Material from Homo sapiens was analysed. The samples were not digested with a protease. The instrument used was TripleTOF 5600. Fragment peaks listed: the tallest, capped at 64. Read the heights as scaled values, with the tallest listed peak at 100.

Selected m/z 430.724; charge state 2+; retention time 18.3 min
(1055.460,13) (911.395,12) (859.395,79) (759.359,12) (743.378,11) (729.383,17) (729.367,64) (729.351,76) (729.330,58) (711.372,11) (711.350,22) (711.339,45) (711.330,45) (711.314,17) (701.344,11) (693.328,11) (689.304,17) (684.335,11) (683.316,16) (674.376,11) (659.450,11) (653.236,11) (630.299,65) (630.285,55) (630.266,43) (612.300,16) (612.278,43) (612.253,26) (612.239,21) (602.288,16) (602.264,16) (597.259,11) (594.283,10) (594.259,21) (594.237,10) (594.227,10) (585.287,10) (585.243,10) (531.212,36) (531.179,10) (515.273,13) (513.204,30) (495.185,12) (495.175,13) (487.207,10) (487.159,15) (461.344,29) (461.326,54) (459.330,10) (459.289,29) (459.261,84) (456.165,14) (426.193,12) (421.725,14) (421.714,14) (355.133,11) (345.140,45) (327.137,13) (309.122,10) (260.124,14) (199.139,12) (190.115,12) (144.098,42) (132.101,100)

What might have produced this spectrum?
GEGTGEVVL
Match probability: 0.99
Also possible: none

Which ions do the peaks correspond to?
- y1+, 132.10
- b4-H2O+, 327.14
- b4+, 345.14
- parent-H2O++, 421.71
- y4+, 459.29
- b6-H2O+, 513.20
- b6+, 531.21
- a7+, 602.29
- b7-H2O+, 612.25
- b7+, 630.27
- y7+, 674.38
- a8+, 701.34
- b8-H2O+, 711.33
- b8+, 729.35

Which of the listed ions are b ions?
b4, b6, b7 and b8.

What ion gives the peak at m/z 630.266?
At m/z 630.266 the ion is b7+, which denotes the first 7 residues (GEGTGEV), charge 1+.